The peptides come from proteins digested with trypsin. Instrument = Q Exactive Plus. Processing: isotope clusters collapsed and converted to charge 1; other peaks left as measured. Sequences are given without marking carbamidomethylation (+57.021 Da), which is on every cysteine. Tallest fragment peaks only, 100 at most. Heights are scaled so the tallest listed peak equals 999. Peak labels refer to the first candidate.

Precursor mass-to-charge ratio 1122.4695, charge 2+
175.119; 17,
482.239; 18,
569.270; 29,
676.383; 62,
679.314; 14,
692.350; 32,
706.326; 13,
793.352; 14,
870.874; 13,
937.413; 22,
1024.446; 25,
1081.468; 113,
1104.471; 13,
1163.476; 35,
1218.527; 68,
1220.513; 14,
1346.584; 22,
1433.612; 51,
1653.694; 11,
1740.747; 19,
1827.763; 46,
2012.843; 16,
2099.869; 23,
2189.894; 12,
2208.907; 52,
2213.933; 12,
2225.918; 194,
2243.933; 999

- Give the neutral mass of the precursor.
  The calculation (m/z − 1.00728) × 2 returns 2242.924 Da.

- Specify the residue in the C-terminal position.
  R = arginine.

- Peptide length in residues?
  Its length is 23 residues.

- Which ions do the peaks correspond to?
  175.12 y1 +R, 482.24 y4 +SGY, 569.27 y5 +S, 706.33 y6 +H, 793.35 y7 +S, 937.41 y9 +GS, 1024.45 y10 +S, 1081.47 y11 +G, 1218.53 y12 +H, 1346.58 y13 +Q, 1433.61 y14 +S, 1653.69 y16 +GY, 1740.75 y17 +S, 870.87 y17^2, 1827.76 y18 +S, 2012.84 y20 +GQ, 2099.87 y21 +S, 1163.48 b12, 1220.51 b13 +G, 2243.93 p

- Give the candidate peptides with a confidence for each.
    SGSGQSSGYSQHGSGSSHSSGYR	99%

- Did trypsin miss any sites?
  No missed sites.

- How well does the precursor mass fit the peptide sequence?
  Using the theoretical m/z of 1122.4685, one obtains an error of +0.9 ppm.

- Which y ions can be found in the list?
  y1, y4, y5, y6, y7, y9, y10, y11, y12, y13, y14, y16, y17, y18, y20 and y21.